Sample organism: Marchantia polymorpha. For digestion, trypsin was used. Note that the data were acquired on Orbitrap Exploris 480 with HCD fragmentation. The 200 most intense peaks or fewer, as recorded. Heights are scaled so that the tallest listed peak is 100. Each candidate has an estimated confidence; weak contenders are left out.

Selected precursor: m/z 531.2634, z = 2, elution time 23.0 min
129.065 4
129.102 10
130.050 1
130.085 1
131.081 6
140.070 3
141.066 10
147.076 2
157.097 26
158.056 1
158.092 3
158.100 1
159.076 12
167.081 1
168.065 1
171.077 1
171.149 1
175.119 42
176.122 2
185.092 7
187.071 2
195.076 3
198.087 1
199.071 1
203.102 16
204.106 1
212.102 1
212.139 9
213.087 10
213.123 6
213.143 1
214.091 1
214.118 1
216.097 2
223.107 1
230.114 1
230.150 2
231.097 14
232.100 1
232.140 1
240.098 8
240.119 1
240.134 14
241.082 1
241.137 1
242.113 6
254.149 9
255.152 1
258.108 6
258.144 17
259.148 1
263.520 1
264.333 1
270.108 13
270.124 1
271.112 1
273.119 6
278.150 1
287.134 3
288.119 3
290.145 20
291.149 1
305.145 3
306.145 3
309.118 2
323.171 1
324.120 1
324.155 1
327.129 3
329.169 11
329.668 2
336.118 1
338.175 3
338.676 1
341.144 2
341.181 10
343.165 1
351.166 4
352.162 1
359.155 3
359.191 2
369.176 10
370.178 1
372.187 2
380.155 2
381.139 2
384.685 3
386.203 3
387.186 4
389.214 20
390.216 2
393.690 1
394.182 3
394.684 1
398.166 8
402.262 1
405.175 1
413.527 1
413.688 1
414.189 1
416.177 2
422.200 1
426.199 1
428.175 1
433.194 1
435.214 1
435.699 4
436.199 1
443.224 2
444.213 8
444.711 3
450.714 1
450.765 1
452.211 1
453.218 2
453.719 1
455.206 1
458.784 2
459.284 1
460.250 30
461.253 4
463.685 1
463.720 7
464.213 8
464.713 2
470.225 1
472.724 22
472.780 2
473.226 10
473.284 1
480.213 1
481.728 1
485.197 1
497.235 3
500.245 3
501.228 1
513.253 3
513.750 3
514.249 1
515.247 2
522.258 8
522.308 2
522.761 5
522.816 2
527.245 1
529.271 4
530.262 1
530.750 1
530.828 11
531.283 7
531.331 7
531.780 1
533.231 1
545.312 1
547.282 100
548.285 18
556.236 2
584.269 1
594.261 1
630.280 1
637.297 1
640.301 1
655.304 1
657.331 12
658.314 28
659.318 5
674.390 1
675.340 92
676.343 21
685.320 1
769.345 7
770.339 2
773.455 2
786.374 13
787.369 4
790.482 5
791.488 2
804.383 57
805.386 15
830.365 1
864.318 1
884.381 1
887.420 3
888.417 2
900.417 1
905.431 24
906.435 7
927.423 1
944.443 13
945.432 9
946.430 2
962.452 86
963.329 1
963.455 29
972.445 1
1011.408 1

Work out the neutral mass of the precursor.
Result 1060.512 Da; calc: (m/z − 1.00728) × 2.

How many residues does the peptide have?
The peptide is 10 residues long.

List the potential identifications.
VGTEQSAVDR [99%]

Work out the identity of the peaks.
y1 at 175.119; y2 at 290.145; y3 at 389.214; y4 at 460.250; y5 at 547.282; y6 at 675.340; y6 2+ at 338.175; y7 at 804.383; y8 at 905.431; y8 2+ at 453.218; y9 at 962.452; y9 2+ at 481.728; b2 at 157.097; b3 at 258.144; b4 at 387.186; b5 at 515.247; y1-NH3 at 158.092; y2-NH3 at 273.119; y3-NH3 at 372.187; y4-NH3 at 443.224; y5-H2O at 529.271; y6-H2O at 657.331; y6-NH3 at 658.314; y6-H2O 2+ at 329.169; y7-H2O at 786.374; y7-H2O 2+ at 393.690; y7-NH3 2+ at 394.182; y8-H2O 2+ at 444.213; y9-H2O at 944.443; y9-NH3 at 945.432; y9-H2O 2+ at 472.724; b3-H2O at 240.134; b4-H2O at 369.176; b5-H2O at 497.235; b6-H2O at 584.269; b7-H2O at 655.304; a2 at 129.102; a3 at 230.150; a4 at 359.191; parent-H2O 2+ at 522.258; internal GT-CO at 131.081; internal GT-H2O at 141.066; internal GT at 159.076; internal QS-H2O at 198.087; internal TE-CO at 203.102; internal TE-H2O at 213.087; internal QS at 216.097; internal EQ-CO at 230.114; internal TE at 231.097; internal EQ-H2O at 240.098; internal EQ at 258.108; internal GTE-H2O at 270.108; internal QSA at 287.134; internal GTE at 288.119; internal TEQ-H2O at 341.144; internal TEQ at 359.155; internal QSAV at 386.203; internal GTEQ at 416.177; b2 13C at 158.100; y1 13C at 176.122; internal TE-CO 13C at 204.106; internal TE-H2O 13C at 214.091; internal TE 13C at 232.100; b3-H2O 13C at 241.137; b3 13C at 259.148; internal GTE-H2O 13C at 271.112; y2 13C at 291.149; y6-H2O 2+ 13C at 329.668; y6 2+ 13C at 338.676; b4-H2O 13C at 370.178; y3 13C at 390.216; y7-NH3 2+ 13C at 394.684; y8-H2O 2+ 13C at 444.711; y8 2+ 13C at 453.719; y4 13C at 461.253; y9-H2O 2+ 13C at 473.226; parent-H2O 2+ 13C at 522.761; y5 13C at 548.285; y6-NH3 13C at 659.318; y6 13C at 676.343; y7 13C at 805.386; y8 13C at 906.435; y9-NH3 13C at 946.430; y9 13C at 963.455